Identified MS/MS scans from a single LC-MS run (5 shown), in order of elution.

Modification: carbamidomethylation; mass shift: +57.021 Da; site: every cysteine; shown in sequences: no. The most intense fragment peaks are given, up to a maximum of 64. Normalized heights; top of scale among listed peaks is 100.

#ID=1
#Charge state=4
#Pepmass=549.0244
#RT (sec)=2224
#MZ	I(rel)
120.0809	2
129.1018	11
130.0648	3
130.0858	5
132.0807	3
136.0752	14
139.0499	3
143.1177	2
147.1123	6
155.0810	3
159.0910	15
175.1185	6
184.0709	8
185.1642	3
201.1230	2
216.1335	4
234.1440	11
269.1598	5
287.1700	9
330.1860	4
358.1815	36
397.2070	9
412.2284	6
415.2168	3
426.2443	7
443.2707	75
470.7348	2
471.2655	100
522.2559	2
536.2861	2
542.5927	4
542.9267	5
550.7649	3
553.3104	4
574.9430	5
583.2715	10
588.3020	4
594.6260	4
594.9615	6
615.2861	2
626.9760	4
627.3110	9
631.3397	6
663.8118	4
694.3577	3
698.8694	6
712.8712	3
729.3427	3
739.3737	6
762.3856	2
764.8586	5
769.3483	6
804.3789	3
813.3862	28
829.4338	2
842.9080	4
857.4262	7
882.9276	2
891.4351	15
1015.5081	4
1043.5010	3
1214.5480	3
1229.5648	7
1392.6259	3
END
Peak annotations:
147.1123: y1
234.1440: y2
397.2070: y3
583.2715: y5
769.3483: y6
1214.5480: y11
729.3427: y13^2+
764.8586: y14^2+
813.3862: y15^2+
542.5927: y15^3+
574.9430: y16^3+
358.1815: b4
471.2655: b5
631.3397: b14^2+
712.8712: b15^2+
129.1018: y1-H2O
130.0858: y1-NH3
216.1335: y2-H2O
804.3789: y15-H2O^2+
330.1860: a4
443.2707: a5
155.0810: PG internal
412.2284: PASR internal
136.0752: imm. Y
159.0910: imm. W
542.9267: y15^3+ M+1
Sequence: RGSGLPPASRPGAGYWGEYSK
Conf.: 0.99
Next best: none close

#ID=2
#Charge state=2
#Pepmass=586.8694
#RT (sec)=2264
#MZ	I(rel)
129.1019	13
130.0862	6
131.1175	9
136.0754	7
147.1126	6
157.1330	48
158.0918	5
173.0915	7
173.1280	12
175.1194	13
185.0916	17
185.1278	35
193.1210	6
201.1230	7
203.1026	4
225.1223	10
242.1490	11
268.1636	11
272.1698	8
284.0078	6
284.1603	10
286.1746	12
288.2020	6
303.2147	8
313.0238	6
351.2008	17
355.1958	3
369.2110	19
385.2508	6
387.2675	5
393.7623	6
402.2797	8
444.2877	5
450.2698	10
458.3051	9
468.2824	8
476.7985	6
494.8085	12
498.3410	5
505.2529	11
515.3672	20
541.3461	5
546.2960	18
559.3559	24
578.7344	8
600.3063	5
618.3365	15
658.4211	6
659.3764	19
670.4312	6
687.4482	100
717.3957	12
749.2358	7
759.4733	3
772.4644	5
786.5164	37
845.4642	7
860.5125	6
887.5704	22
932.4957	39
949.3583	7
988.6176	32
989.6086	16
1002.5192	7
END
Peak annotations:
147.1126: y1
303.2147: y2
402.2797: y3
515.3672: y4
687.4482: y6
786.5164: y7
393.7623: y7^2+
887.5704: y8
444.2877: y8^2+
988.6176: y9
494.8085: y9^2+
185.1278: b2
286.1746: b3
129.1019: y1-H2O
130.0862: y1-NH3
385.2508: y3-NH3
498.3410: y4-NH3
670.4312: y6-NH3
268.1636: b3-H2O
369.2110: b4-H2O
468.2824: b5-H2O
157.1330: a2
173.0915: TA internal
173.1280: TV-CO internal
185.0916: TT-H2O internal
201.1230: TV internal
203.1026: TT internal
Sequence: ALTTVTALVRK
Conf.: 0.99
Next best: none close

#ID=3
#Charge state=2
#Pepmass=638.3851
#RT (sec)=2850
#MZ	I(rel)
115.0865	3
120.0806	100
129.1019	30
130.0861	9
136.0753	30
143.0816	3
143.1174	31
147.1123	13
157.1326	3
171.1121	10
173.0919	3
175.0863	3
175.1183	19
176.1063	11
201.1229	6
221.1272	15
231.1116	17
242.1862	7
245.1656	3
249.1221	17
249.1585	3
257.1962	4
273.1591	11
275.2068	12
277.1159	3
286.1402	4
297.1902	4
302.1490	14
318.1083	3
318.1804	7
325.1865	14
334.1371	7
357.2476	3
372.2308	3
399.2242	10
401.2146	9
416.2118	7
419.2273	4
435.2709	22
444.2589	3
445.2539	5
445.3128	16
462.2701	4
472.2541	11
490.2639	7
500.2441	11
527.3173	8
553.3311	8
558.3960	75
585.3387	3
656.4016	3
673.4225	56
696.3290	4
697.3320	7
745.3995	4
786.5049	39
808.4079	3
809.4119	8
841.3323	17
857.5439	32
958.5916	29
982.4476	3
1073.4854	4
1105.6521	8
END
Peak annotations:
147.1123: y1
275.2068: y2
445.3128: y4
558.3960: y5
673.4225: y6
786.5049: y7
857.5439: y8
958.5916: y9
1105.6521: y10
553.3311: y10^2+
171.1121: b2
318.1804: b3
419.2273: b4
490.2639: b5
129.1019: y1-H2O
130.0861: y1-NH3
257.1962: y2-H2O
656.4016: y6-NH3
401.2146: b4-H2O
472.2541: b5-H2O
585.3387: b6-H2O
143.1174: a2
462.2701: a5
173.0919: TA internal
221.1272: FT-CO internal
231.1116: FT-H2O internal
242.1862: LK internal
249.1221: FT internal
286.1402: N(+0.98)LG internal
399.2242: IN(+0.98)LG internal
120.0806: imm. F
Sequence: GLFTAIN(+0.98)LGLKK
Conf.: 0.99
Next best: none close

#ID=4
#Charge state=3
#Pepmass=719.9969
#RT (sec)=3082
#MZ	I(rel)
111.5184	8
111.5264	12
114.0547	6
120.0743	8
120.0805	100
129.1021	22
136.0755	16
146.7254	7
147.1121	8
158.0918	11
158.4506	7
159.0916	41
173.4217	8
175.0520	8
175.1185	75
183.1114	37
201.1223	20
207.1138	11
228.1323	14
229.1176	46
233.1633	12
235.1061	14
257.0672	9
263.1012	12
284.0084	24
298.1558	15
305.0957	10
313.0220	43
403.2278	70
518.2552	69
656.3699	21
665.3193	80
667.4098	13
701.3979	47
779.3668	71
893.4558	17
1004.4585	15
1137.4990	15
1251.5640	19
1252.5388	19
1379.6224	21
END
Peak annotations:
175.1185: y1
403.2278: y3
518.2552: y4
665.3193: y5
779.3668: y6
229.1176: b2
158.0918: y1-NH3
1004.4585: y8-NH3
201.1223: a2
207.1138: FS-CO internal
228.1323: LN internal
235.1061: FS internal
263.1012: DF internal
120.0805: imm. F
159.0916: imm. W
Sequence: IDFSEWKDDELNFDLDR selected as M+1
Conf.: 0.90
Next best: none close

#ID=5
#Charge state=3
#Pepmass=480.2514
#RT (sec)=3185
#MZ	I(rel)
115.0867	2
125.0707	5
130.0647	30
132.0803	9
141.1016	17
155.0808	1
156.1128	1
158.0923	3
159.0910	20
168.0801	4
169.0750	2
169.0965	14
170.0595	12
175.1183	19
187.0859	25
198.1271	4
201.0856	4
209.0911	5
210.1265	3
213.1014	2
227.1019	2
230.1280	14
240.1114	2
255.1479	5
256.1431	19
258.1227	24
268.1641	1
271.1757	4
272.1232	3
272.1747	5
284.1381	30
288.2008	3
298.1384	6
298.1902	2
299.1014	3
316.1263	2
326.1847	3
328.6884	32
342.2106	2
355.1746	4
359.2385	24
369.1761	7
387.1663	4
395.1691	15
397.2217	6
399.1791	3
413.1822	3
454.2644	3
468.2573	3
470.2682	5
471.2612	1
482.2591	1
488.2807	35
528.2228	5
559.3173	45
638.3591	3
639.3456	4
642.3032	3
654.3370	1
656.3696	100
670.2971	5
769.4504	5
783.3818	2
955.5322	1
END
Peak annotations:
175.1183: y1
288.2008: y2
359.2385: y3
488.2807: y4
559.3173: y5
656.3696: y6
328.6884: y6^2+
769.4504: y7
955.5322: y8
258.1227: b2
387.1663: b3
670.2971: b5
783.3818: b6
158.0923: y1-NH3
271.1757: y2-NH3
342.2106: y3-NH3
470.2682: y4-H2O
638.3591: y6-H2O
639.3456: y6-NH3
240.1114: b2-H2O
230.1280: a2
642.3032: a5
141.1016: PA-CO internal
169.0965: PA internal
201.0856: AE internal
209.0911: EP-H2O internal
227.1019: EP internal
256.1431: PW-CO internal
272.1232: AEA internal
284.1381: PW internal
298.1384: PAE internal
316.1263: WE internal
369.1761: PAEA internal
395.1691: WEP-H2O internal
397.2217: PWL internal
413.1822: WEP internal
468.2573: WLPA internal
482.2591: PAEAL internal
159.0910: imm. W
Sequence: AWEPWLPAEALR
Conf.: 0.99
Next best: none close

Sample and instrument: Origin (species): Homo sapiens. Digestion: trypsin. For these spectra the fragmentation method was HCD.